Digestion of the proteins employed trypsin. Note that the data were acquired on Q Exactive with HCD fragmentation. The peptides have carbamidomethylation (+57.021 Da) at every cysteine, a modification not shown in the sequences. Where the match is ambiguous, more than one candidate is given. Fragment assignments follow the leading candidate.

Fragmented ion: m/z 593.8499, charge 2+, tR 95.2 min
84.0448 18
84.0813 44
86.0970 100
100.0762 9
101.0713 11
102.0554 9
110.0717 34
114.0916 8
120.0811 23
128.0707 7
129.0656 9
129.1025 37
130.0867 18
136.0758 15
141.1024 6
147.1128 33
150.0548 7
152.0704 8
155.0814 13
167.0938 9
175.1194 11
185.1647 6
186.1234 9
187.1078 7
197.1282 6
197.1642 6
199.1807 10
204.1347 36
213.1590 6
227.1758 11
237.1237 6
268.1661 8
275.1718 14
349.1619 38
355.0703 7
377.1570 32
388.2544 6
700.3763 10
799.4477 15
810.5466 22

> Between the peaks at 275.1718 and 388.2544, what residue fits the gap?
Delta = 113.0826; match: leucine or isoleucine (L/I) (residue mass 113.0841).

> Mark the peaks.
84.0448 a(1)+
84.0813 Imm-K-NH3
86.0970 Imm-L/I
101.0713 Imm-Q
110.0717 Imm-H
129.0656 int. AG
129.1025 y(1)-H2O+
130.0867 y(1)-NH3+
147.1128 y(1)+
155.0814 a(2)+
185.1647 int. IV-CO
186.1234 y(2)-H2O+
187.1078 y(2)-NH3+
199.1807 int. LI-CO
204.1347 y(2)+
213.1590 int. IV
227.1758 int. LI
275.1718 y(3)+
349.1619 a(4)+
377.1570 b(4)+
388.2544 y(4)+
700.3763 b(7)+
799.4477 b(8)+
810.5466 y(8)+

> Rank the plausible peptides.
[Gln->pyro-Glu]-QAGHPLIVLAGK - very high